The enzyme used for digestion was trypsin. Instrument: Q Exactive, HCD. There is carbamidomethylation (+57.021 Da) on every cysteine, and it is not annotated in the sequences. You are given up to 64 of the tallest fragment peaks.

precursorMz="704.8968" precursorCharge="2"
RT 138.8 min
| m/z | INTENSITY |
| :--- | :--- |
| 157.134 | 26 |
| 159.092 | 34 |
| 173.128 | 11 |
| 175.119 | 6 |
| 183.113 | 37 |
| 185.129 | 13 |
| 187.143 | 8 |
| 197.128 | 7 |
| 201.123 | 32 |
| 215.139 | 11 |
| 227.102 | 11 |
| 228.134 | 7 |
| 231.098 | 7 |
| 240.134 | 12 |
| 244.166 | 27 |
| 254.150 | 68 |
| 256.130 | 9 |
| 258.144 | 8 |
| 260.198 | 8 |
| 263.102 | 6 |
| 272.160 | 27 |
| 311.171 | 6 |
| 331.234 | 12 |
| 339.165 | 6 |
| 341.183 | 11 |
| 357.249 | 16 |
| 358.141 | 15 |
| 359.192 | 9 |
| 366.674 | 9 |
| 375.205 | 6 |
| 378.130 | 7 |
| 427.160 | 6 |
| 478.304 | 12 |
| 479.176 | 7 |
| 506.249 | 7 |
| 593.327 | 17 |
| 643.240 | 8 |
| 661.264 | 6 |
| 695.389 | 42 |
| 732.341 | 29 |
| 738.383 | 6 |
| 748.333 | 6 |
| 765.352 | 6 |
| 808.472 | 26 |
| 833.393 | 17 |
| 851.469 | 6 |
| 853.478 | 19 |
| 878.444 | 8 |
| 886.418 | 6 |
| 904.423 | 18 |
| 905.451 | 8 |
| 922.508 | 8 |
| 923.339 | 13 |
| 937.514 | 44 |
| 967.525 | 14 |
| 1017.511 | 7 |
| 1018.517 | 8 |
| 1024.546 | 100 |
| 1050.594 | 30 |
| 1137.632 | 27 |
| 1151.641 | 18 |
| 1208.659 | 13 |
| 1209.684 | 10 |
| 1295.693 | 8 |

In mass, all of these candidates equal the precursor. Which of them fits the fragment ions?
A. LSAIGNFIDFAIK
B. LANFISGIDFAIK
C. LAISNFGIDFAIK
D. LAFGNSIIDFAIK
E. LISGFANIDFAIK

Answer: A
A count of matched b and y ions gives 12 for A, 6 for B, 7 for C, 6 for D and 5 for E.

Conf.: firm
Fragment annotation: 157.13 = internal AI-CO | 173.13 = a2 | 183.11 = b2-H2O | 185.13 = internal AI | 201.12 = b2 | 244.17 = a3 | 254.15 = b3-H2O | 260.20 = y2 | 263.10 = internal DF | 272.16 = b3 | 331.23 = y3 | 375.21 = internal NFI | 478.30 = y4 | 593.33 = y5 | 853.48 = y7 | 967.53 = y8 | 1024.55 = y9 | 1137.63 = y10 | 1208.66 = y11 | 1295.69 = y12